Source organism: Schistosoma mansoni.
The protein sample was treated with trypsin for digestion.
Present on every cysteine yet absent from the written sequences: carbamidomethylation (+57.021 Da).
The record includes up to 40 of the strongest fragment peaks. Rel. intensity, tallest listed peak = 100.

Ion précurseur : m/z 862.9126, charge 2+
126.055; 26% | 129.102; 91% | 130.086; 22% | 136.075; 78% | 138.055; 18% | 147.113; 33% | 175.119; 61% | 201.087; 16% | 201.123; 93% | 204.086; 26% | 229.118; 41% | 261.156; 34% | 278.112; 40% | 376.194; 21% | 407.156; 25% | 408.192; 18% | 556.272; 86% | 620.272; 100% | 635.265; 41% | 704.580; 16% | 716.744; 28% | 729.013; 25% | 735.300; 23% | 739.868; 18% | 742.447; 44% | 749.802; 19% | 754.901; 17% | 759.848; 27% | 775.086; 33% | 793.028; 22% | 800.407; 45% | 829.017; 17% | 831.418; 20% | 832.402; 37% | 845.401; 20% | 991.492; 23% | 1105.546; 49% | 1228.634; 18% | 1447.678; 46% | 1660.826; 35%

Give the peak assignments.
129.102 y1-H2O; 130.086 y1-NH3; 136.075 imm. Y; 147.113 y1; 201.123 a2; 229.118 b2; 261.156 y2; 407.156 YNE internal; 408.192 y3; 556.272 y5-CH4SO; 620.272 y5; 635.265 b5; 735.300 y6; 845.401 b7-NH3; 991.492 y8; 1105.546 b9

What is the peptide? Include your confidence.
1) DIYNEVKKDPDM[Oxidation]NK, probability 99%

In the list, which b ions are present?
b2, b5 and b9.

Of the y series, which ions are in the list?
y1, y2, y3, y5, y6 and y8.

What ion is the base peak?
Peak at m/z 620.272, assigned y5: the last 5 residues (PDMNK), charge 1+.

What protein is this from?
Antigen Sm21.7 (SM21.7, P32070), residues 116 to 129.